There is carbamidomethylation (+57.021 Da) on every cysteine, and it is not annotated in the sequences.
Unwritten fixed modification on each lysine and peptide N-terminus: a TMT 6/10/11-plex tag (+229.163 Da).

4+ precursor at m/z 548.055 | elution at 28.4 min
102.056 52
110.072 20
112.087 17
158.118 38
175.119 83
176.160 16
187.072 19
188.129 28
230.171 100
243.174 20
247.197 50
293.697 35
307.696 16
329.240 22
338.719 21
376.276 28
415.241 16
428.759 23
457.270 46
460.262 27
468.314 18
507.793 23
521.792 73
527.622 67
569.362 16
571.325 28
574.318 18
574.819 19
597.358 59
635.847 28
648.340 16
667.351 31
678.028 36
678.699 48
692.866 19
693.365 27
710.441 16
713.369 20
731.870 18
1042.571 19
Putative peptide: unassigned
Precursor neutral mass: 2188.191 Da

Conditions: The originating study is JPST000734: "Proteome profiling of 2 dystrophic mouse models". Sample from Mus musculus. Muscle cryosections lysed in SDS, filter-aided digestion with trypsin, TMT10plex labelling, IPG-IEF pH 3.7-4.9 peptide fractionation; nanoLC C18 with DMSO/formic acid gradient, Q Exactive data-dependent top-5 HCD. Recorded for this sample: strain: C57BL/6 background; material: tibialis anterior muscle; health: mixed: healthy and Duchenne muscular dystrophy models; time: 80 weeks of age; multiplexed genotypes: wild type, mdx, mdx52 (3 mice each); fraction: IEF fraction 66. The peptides come from proteins digested with trypsin. The instrument was Q Exactive, and the fragmentation method was HCD.